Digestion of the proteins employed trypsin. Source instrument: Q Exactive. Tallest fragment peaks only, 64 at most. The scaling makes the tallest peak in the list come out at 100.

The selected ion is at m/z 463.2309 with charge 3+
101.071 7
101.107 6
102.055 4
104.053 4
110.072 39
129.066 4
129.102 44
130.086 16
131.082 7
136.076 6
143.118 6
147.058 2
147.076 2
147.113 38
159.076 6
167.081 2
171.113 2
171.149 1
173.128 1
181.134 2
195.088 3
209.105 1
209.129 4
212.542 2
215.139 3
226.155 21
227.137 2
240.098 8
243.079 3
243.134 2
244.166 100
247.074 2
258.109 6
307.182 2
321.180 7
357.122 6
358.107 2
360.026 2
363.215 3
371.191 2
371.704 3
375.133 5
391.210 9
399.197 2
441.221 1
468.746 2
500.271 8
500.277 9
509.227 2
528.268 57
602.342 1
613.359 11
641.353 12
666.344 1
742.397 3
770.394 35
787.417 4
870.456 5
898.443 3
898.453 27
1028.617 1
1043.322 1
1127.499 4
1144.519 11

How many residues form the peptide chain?
11 residues.

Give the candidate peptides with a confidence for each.
  RYAHLEQMDPK, confident, 99%

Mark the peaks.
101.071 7 imm Q
101.107 6 imm K
102.055 4 imm E
104.053 4 imm M
110.072 39 imm H
129.066 4 unassigned
129.102 44 y1-H2O
130.086 16 y1-NH3
131.082 7 unassigned
136.076 6 imm Y
143.118 6 unassigned
147.058 2 unassigned
147.076 2 unassigned
147.113 38 y1
159.076 6 unassigned
167.081 2 unassigned
171.113 2 unassigned
171.149 1 unassigned
173.128 1 unassigned
181.134 2 unassigned
195.088 3 unassigned
209.105 1 AH internal
209.129 4 unassigned
212.542 2 unassigned
215.139 3 LE-CO internal
226.155 21 y2-H2O
227.137 2 y2-NH3
240.098 8 EQ-H2O internal
243.079 3 unassigned
243.134 2 LE internal
244.166 100 y2
247.074 2 MD internal
258.109 6 EQ internal
307.182 2 unassigned
321.180 7 b5^2
357.122 6 unassigned
358.107 2 unassigned
360.026 2 unassigned
363.215 3 a3
371.191 2 LEQ internal
371.704 3 unassigned
375.133 5 QMD internal
391.210 9 b3
399.197 2 unassigned
441.221 1 b7-NH3^2
468.746 2 unassigned
500.271 8 a4
500.277 9 unassigned
509.227 2 unassigned
528.268 57 b4
602.342 1 unassigned
613.359 11 a5
641.353 12 b5
666.344 1 unassigned
742.397 3 a6
770.394 35 b6
787.417 4 unassigned
870.456 5 a7
898.443 3 unassigned
898.453 27 b7
1028.617 1 unassigned
1043.322 1 unassigned
1127.499 4 b9-NH3
1144.519 11 b9

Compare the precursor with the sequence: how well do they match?
Referenced to the computed m/z of 463.2311, the error is -0.4 ppm.

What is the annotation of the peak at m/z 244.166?
The peak at m/z 244.166 is assigned to y2, which represents the last 2 residues (PK), charge 1+.